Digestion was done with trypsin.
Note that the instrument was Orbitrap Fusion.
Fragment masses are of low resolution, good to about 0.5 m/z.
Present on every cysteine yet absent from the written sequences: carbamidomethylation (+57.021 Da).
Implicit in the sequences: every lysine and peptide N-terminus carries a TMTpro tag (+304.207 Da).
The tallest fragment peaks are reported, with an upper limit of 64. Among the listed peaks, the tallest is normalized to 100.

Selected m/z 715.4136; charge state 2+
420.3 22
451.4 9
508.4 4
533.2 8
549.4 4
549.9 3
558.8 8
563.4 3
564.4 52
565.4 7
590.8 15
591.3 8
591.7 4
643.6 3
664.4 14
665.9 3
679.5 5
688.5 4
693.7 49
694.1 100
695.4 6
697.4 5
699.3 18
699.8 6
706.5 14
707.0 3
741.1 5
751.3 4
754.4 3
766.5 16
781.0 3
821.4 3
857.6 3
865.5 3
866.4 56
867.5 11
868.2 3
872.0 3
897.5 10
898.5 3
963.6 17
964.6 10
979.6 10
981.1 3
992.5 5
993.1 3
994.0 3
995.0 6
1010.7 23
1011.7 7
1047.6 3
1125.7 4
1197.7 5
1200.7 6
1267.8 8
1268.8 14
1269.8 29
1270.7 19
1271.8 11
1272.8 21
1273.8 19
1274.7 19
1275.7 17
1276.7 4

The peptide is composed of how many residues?
Residues: 7.

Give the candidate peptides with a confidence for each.
1. DLMSDLK - 99%

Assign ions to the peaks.
b1 = 420.3, y1 = 451.4, b2 = 533.2, y2 = 564.4, y2 isotope = 565.4, b3 = 664.4, y3 = 679.5, precursor-H2O++ = 706.5, b4 = 751.3, y4 = 766.5, b5 = 866.4, b5 isotope = 867.5, y5 = 897.5, y5 isotope = 898.5, b6 = 979.6, y6 = 1010.7, y6 isotope = 1011.7

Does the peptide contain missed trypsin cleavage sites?
No missed sites.

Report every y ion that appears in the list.
y1, y2, y3, y4, y5 and y6.

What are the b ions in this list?
b1, b2, b3, b4, b5 and b6.

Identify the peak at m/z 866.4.
It is b5 at m/z 866.4: the first 5 residues (DLMSD), charge 1+.